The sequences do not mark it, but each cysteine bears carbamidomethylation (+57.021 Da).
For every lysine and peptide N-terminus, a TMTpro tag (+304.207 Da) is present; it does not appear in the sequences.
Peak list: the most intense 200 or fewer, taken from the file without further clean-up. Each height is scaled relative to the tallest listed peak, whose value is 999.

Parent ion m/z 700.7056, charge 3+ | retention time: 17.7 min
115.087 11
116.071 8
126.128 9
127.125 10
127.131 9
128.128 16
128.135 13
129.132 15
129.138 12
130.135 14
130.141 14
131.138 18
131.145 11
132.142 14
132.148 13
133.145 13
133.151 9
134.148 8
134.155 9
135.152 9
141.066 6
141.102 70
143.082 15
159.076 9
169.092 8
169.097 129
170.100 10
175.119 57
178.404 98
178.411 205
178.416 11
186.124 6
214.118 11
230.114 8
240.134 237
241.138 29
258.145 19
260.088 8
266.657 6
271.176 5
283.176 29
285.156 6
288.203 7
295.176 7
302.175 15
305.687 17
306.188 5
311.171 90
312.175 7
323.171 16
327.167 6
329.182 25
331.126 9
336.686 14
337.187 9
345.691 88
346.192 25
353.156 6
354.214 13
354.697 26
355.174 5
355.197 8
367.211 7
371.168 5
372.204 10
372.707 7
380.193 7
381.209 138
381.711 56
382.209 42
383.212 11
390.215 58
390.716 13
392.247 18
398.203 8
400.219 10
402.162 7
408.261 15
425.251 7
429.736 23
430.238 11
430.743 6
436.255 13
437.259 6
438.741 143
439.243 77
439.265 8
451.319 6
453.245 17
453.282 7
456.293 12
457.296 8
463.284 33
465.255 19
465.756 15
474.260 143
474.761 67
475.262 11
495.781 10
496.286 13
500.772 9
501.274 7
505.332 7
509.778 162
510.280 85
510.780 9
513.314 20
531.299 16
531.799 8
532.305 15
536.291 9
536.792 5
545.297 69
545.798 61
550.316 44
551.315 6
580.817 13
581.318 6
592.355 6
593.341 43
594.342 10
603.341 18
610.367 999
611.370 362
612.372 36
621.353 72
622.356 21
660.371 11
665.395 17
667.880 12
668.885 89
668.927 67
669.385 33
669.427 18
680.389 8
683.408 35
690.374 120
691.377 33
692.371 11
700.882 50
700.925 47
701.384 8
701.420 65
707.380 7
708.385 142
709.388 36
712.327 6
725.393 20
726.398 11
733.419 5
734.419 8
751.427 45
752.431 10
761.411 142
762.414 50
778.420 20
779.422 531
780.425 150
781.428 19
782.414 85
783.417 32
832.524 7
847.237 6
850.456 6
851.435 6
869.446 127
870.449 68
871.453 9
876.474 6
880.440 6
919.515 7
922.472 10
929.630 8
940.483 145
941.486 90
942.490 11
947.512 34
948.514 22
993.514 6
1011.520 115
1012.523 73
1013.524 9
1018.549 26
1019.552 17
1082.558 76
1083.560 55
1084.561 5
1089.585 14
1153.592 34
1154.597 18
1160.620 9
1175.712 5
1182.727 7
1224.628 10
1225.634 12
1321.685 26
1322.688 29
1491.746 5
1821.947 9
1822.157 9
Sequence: SASASAPAAAAASGDPGPALR
Match probability: 0.99
Close rivals: -
Chemical formula: C82[13C]7H147N25[15N]2O31
Theoretical neutral mass: 2099.0932 Da
Error: +0.8 ppm
Share of listed intensity explained: 67%
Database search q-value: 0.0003
Source protein: Lysine-specific demethylase 3B (KDM3B, Q7LBC6)
Position in protein: 23-43
Measured neutral mass: 2099.095 Da
Order not shown by the fragments: P18-A19
Labelled peaks:
internal-AA-CO	115.087
reporter ion	126.128
reporter ion	127.125
reporter ion	127.131
reporter ion	128.128
reporter ion	128.135
reporter ion	129.132
reporter ion	129.138
reporter ion	130.135
reporter ion	130.141
reporter ion	131.138
reporter ion	131.145
reporter ion	132.142
reporter ion	132.148
reporter ion	133.145
reporter ion	133.151
reporter ion	134.148
reporter ion	134.155
reporter ion	135.152
internal-AS-H2O	141.066
internal-AP-CO	141.102
internal-AA	143.082
internal-AS	159.076
internal-AP	169.097
internal-AP M+1	170.100
y1+	175.119
internal-AAA	214.118
internal-ASA	230.114
internal-APA	240.134
internal-APA M+1	241.138
internal-SGD	260.088
y2-NH3+	271.176
internal-AAAA	285.156
y2+	288.203
y6++	305.687
y6++ M+1	306.188
internal-APAA	311.171
internal-APAA M+1	312.175
internal-PGPA	323.171
internal-ASAP	327.167
internal-ASGD	331.126
internal-PAAAA	382.209
internal-PAAAA M+1	383.212
b1+	392.247
internal-PGPAL	436.255
internal-PGPAL M+1	437.259
y4-NH3+	439.265
internal-PAAAAA	453.245
y4+	456.293
b2+	463.284
y5-NH3+	496.286
y5+	513.314
b3+	550.316
b3+ M+1	551.315
y6-NH3+	593.341
y6-NH3+ M+1	594.342
b4-H2O+	603.341
y6+	610.367
y6+ M+1	611.370
y6+ M+2	612.372
b4+	621.353
b4+ M+1	622.356
a5+	680.389
b5-H2O+	690.374
b5-H2O+ M+1	691.377
y7-H2O+	707.380
b5+	708.385
b5+ M+1	709.388
y7+	725.393
y7+ M+1	726.398
a6+	751.427
a6+ M+1	752.431
b6-H2O+	761.411
b6-H2O+ M+1	762.414
b6+	779.422
b6+ M+1	780.425
b6+ M+2	781.428
y8+	782.414
y8+ M+1	783.417
y9-H2O+	851.435
y9+	869.446
y9+ M+1	870.449
y9+ M+2	871.453
b7+	876.474
a8+	919.515
y10-H2O+	922.472
y10+	940.483
y10+ M+1	941.486
y10+ M+2	942.490
b8+	947.512
b8+ M+1	948.514
y11-H2O+	993.514
y11+	1011.520
y11+ M+1	1012.523
y11+ M+2	1013.524
b9+	1018.549
b9+ M+1	1019.552
y12+	1082.558
y12+ M+1	1083.560
y12+ M+2	1084.561
b10+	1089.585
y13+	1153.592
y13+ M+1	1154.597
b11+	1160.620
y14+	1224.628
y14+ M+1	1225.634
y15+	1321.685
y15+ M+1	1322.688

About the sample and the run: The sample comes from Homo sapiens. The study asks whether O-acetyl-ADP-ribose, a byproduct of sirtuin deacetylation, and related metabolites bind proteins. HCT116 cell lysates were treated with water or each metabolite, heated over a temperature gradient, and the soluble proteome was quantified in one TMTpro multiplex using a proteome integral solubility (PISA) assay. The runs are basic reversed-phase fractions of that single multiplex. Sample details: strain: HCT116; material: cell lysate; extract: soluble fraction after 48-58 °C heat gradient; multiplexed treatments: water control, O-acetyl-ADP-ribose, ADP-ribose, nicotinamide, NAD, AMP (1 mM each). The protease used was trypsin. Spectra from Orbitrap Fusion Lumos, fragmentation method HCD.